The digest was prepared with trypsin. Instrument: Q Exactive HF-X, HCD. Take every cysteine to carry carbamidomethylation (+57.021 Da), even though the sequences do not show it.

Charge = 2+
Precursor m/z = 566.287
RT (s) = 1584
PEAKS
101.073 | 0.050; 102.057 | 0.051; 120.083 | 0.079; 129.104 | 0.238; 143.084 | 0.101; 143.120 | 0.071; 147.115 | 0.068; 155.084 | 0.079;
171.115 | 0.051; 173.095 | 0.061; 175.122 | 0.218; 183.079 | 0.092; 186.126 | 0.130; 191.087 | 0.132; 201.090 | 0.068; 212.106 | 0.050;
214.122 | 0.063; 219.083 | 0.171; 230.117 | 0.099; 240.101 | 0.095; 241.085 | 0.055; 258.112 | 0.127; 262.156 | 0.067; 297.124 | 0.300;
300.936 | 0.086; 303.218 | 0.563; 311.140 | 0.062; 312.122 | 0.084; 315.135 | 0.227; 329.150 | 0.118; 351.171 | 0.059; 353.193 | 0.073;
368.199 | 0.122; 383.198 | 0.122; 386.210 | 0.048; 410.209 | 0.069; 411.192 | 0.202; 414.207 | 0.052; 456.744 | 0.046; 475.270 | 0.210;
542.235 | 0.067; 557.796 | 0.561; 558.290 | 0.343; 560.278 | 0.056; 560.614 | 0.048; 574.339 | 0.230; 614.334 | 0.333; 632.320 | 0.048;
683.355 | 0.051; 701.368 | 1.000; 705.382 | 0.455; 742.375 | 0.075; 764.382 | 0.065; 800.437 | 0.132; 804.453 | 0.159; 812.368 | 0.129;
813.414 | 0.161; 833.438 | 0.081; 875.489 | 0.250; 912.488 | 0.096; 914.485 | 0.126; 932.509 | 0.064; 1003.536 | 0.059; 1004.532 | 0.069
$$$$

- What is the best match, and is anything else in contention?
  * (pyro)-QEAVM(ox)VGDKR: 99%

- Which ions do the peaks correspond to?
  immonium Q at 101.073; immonium E at 102.057; y1 at 175.122; b2 at 241.085; y2 at 303.218; b3 at 312.122; a4 at 383.198; b4 at 411.192; y4 at 475.270; y5 at 574.339